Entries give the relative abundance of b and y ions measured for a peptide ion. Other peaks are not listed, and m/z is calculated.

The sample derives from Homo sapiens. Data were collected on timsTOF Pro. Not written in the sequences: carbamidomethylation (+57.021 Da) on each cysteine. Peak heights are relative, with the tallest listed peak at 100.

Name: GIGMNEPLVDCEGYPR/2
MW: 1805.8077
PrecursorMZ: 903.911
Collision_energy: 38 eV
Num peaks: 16
228.134 100 b(3)
359.175 67 b(4)
435.235 82 y(3)
473.218 86 b(5)
492.257 92 y(4)
602.260 48 b(6)
699.313 58 b(7)
812.397 52 b(8)
896.357 30 y(7)
995.425 44 y(8)
1026.492 73 b(10)
1108.509 29 y(9)
1205.562 64 y(10)
1334.604 47 y(11)
1448.647 58 y(12)
1535.651 52 b(14)

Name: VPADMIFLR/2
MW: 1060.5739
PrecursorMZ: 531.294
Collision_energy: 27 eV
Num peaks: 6
435.271 100 y(3)
548.355 30 y(4)
679.396 76 y(5)
794.423 65 y(6)
865.460 61 y(7)
962.513 63 y(8)

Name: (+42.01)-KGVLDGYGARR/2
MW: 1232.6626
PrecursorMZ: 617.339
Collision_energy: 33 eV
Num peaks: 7
228.134 27 b(2)
327.203 82 b(3)
440.287 14 b(4)
555.314 60 b(5)
794.390 58 y(7)
907.474 100 y(8)
1006.543 65 y(9)

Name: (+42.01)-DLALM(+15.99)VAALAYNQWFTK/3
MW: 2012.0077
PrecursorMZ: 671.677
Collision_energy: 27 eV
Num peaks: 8
248.160 64 y(2)
581.308 100 y(4)
585.801 13 y(9)++
779.890 70 y(13)++
823.410 70 y(6)
871.950 87 y(15)++
928.492 73 y(16)++
956.512 70 b(9)

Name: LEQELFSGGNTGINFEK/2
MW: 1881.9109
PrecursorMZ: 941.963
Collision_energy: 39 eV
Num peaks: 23
243.134 22 b(2)
276.155 34 y(2)
371.193 38 b(3)
423.224 46 y(3)
500.235 62 b(4)
537.267 55 y(4)
613.319 100 b(5)
650.351 18 y(5)
707.372 32 y(6)
760.388 32 b(6)
808.420 8 y(7)
847.420 54 b(7)
904.441 8 b(8)
961.463 8 b(9)
979.484 32 y(9)
1036.506 32 y(10)
1075.505 56 b(10)
1123.538 40 y(11)
1176.553 38 b(11)
1270.606 74 y(12)
1346.659 15 b(13)
1383.690 20 y(13)
1512.733 36 y(14)

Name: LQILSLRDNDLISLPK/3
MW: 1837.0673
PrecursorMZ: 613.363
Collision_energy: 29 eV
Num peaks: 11
244.166 26 y(2)
355.234 27 b(3)
357.250 43 y(3)
557.366 22 y(5)
585.828 33 y(10)++
642.370 20 y(11)++
670.450 21 y(6)
685.886 100 y(12)++
742.428 71 y(13)++
798.970 46 y(14)++
862.999 42 y(15)++